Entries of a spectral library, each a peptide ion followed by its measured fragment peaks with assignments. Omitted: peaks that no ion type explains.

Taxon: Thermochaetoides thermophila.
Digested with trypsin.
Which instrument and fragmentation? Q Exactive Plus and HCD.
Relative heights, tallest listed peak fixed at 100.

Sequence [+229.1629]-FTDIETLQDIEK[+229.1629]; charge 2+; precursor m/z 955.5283
(230.170,70)(tag ion) (244.092,2)(internal QD) (349.243,13)(a1) (357.176,2)(internal LQD) (376.275,46)(y1) (377.238,28)(b1)
(450.291,3)(a2) (458.224,2)(internal TLQD) (478.285,13)(b2) (487.306,2)(y2-H2O) (505.317,28)(y2) (575.301,2)(b3-H2O)
(593.312,100)(b3) (618.401,58)(y3) (678.401,4)(a4) (706.396,24)(b4) (715.413,2)(y4-H2O) (716.404,2)(y4-NH3)
(733.428,24)(y4) (807.443,6)(a5) (835.439,42)(b5) (843.469,2)(y5-H2O) (844.464,6)(y5-NH3) (861.486,24)(y5)
(908.487,4)(a6) (918.476,9)(b6-H2O) (936.487,27)(b6) (946.523,31)(precursor-H2O++) (974.570,20)(y6) (1021.574,4)(a7)
(1031.558,7)(b7-H2O) (1049.569,17)(b7) (1057.609,3)(y7-H2O) (1075.617,26)(y7) (1149.629,2)(a8) (1177.628,13)(b8)
(1186.650,4)(y8-H2O) (1204.661,22)(y8) (1274.646,3)(b9-H2O) (1275.629,3)(b9-NH3) (1292.655,39)(b9) (1299.739,2)(y9-H2O)
(1317.745,26)(y9) (1405.741,8)(b10) (1432.770,8)(y10) (1515.813,1)(y11-H2O) (1533.818,11)(y11)
Reliability: 0.99

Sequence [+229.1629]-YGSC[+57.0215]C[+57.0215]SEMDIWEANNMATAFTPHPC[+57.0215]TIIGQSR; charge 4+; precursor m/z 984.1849
(104.053,6)(M immonium) (110.071,3)(H immonium) (120.080,3)(F immonium) (133.043,4)(C(cam) immonium) (159.091,46)(W immonium) (175.119,3)(y1)
(199.071,6)(internal SE-H2O) (207.124,6)(internal PH-CO) (217.081,5)(internal SE) (229.093,7)(internal NN) (230.170,5)(tag ion) (235.118,14)(internal PH)
(247.074,5)(internal MD) (262.150,4)(y2) (288.133,5)(internal WE-CO) (300.130,5)(internal ANN) (316.128,12)(internal WE) (358.106,4)(internal EMD-H2O)
(360.133,5)(internal NNM) (376.116,3)(internal EMD) (387.165,5)(internal WEA) (393.233,5)(b1) (429.176,3)(internal EANN) (431.170,5)(internal ANNM)
(447.230,11)(y4) (450.254,4)(b2) (463.148,7)(internal SEMD) (516.266,5)(y9++) (537.286,10)(b3) (560.314,8)(y5)
(575.792,4)(y10-H2O++) (584.797,7)(y10++) (633.323,20)(y11++) (673.397,5)(y6) (683.847,10)(y12++) (697.317,19)(b4)
(757.382,9)(y13++) (774.447,7)(y7) (792.900,12)(y14++) (829.351,3)(a5) (843.424,26)(y15++) (857.344,25)(b5)
(869.936,6)(y16-H2O++) (878.942,36)(y16++) (926.368,6)(b6-H2O) (934.475,5)(y8) (944.377,15)(b6) (944.466,11)(y17++)
(1001.485,12)(y18++) (1014.502,3)(y9-NH3) (1031.528,100)(y9) (1045.424,5)(a7) (1049.993,5)(y19-NH3++) (1058.506,14)(y19++)
(1073.420,40)(b7) (1085.511,9)(y20-NH3++) (1094.024,19)(y20++) (1150.036,9)(y21-NH3++) (1158.550,10)(y21++) (1168.586,10)(y10)
(1204.461,11)(b8) (1243.071,5)(y22-NH3++) (1251.583,9)(y22++) (1265.640,73)(y11) (1319.487,81)(b9) (1366.688,19)(y12)
(1432.571,37)(b10) (1513.756,9)(y13) (1584.797,4)(y14)
Reliability: 0.99

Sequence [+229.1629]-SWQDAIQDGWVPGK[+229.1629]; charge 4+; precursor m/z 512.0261
(159.091,34)(W immonium) (216.113,2)(internal GW-CO) (230.170,5)(tag ion) (242.149,2)(internal IQ) (244.092,8)(internal QD) (244.107,2)(internal GW)
(265.678,49)(y3++) (301.113,6)(internal QDG) (317.201,4)(b1) (357.176,2)(internal IQD) (359.134,4)(internal DGW) (376.275,11)(y1)
(433.296,38)(y2) (458.202,1)(internal DGWV) (475.285,2)(a2) (487.193,3)(internal QDGW) (503.281,9)(b2) (530.349,100)(y3)
(629.417,5)(y4) (631.339,7)(b3) (729.338,2)(b4-NH3) (746.366,31)(b4) (789.409,1)(a5) (800.377,2)(b5-NH3)
(817.403,37)(b5) (902.492,3)(a6) (912.477,1)(b6-H2O) (913.468,1)(b6-NH3) (930.487,19)(b6) (1058.546,4)(b7)
(1173.574,3)(b8) (1230.593,11)(b9)
Reliability: 0.99

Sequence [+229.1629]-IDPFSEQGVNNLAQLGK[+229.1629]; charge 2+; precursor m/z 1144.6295
(230.169,44)(tag ion) (315.258,10)(a1) (342.175,2)(internal NNL) (343.253,14)(b1) (376.275,14)(y1) (433.295,28)(y2)
(458.280,100)(b2) (546.379,19)(y3) (555.334,2)(b3) (657.411,3)(y4-NH3) (674.443,16)(y4) (702.398,8)(b4)
(745.476,18)(y5) (771.420,2)(b5-H2O) (789.432,3)(b5) (858.561,8)(y6) (918.480,9)(b6) (972.600,6)(y7)
(973.603,6)(y7 13C) (1046.529,7)(b7) (1047.540,8)(b7 13C) (1069.618,3)(y8-NH3) (1086.523,2)(b8-NH3) (1086.646,11)(y8)
(1087.641,13)(y8 13C) (1103.555,5)(b8) (1136.128,15)(precursor-NH3++) (1136.623,31)(precursor-NH3++ 13C) (1185.716,2)(y9) (1202.625,5)(b9)
(1203.631,7)(b9 13C) (1242.738,8)(y10) (1243.741,11)(y10 13C) (1370.786,2)(y11) (1430.710,2)(b11) (1830.968,2)(y15)
Reliability: 0.99